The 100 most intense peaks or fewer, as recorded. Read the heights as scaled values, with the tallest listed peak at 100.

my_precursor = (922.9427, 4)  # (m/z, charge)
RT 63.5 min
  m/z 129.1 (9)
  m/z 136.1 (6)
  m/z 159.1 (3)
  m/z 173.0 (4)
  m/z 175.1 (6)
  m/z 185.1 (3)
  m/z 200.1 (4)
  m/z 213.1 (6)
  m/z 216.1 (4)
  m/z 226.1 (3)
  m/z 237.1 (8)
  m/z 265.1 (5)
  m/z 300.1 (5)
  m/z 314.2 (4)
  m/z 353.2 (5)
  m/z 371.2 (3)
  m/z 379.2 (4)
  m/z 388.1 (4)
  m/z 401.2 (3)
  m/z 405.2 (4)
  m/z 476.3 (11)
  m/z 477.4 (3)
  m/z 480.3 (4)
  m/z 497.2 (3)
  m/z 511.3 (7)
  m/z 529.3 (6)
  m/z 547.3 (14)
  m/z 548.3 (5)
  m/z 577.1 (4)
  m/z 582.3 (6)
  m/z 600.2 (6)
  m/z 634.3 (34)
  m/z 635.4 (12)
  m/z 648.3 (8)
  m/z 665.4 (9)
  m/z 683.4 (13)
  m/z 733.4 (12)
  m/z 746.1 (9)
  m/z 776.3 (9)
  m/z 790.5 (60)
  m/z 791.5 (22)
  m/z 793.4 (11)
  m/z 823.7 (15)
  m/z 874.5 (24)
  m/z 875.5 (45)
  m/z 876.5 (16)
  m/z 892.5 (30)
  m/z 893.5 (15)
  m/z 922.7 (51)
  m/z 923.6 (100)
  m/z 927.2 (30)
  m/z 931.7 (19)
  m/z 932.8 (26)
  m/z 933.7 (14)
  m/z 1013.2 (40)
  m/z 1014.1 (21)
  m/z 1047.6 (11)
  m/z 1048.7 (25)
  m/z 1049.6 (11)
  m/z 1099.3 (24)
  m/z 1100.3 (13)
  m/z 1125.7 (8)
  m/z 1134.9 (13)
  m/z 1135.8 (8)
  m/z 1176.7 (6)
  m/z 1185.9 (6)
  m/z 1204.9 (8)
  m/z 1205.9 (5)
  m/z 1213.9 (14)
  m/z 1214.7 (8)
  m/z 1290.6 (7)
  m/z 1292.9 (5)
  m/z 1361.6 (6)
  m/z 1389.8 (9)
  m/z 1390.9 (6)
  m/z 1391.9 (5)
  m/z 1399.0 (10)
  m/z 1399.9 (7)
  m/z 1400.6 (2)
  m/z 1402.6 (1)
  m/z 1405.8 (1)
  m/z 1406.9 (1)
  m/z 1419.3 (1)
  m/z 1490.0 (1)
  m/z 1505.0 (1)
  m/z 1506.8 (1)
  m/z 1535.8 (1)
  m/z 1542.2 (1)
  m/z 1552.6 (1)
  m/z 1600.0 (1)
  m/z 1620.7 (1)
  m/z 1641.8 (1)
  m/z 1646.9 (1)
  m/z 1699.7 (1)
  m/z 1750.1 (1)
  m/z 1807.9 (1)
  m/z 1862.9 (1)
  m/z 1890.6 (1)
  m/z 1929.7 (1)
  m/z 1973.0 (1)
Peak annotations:
790.5  y8
875.5  y18²⁺
1013.2  b20-H2O²⁺ or y20²⁺
634.3  y6
892.5  b8
1048.7  y21²⁺
1099.3  y22²⁺
874.5  b8-H2O
791.5  y8 iso1
931.7  y19²⁺
893.5  b8 iso1
547.3  y5
1213.9  y25²⁺
1134.9  y23²⁺
635.4  y6 iso1
733.4  y7
1047.6  y11
476.3  y4
793.4  b7
1399.0  y29²⁺
776.3  b7-NH3
665.4  b6
746.1  y15²⁺
648.3  b6-NH3
237.1  a2
1185.9  y24²⁺
175.1  y1
529.3  y5-H2O
1176.7  y12
136.1  imm(Y)
548.3  y5 iso1
265.1  b2
405.2  y3
379.2  b3
480.3  b4
388.1  y3-NH3
477.4  y4 iso1
1400.6  b28²⁺
1402.6  b14-H2O
1862.9  y19
Putative peptide: TYNTNAQVPDSAGTATAYLCGVKAN[+0.9840]EGTVGVSAATER
Estimated confidence: less likely
Other candidates: TYNTNAQVPDSAGTATAYLCGVKANEGTVGVSAATER with an M+1 precursor - less likely

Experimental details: Sampled organism(s): Mus musculus. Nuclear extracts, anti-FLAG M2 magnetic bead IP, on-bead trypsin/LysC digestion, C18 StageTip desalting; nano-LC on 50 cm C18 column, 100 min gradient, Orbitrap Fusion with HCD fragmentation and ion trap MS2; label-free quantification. Sample details: strain: TX1072 female embryonic stem cell line or derived clone; material: embryonic stem cell nuclear extract; extract: anti-FLAG immunoprecipitation, on-bead digest. The peptides come from proteins digested with trypsin. Fragmentation by HCD; spectra measured on Orbitrap Fusion. Fragments were measured at unit resolution, so match them within 0.5 m/z.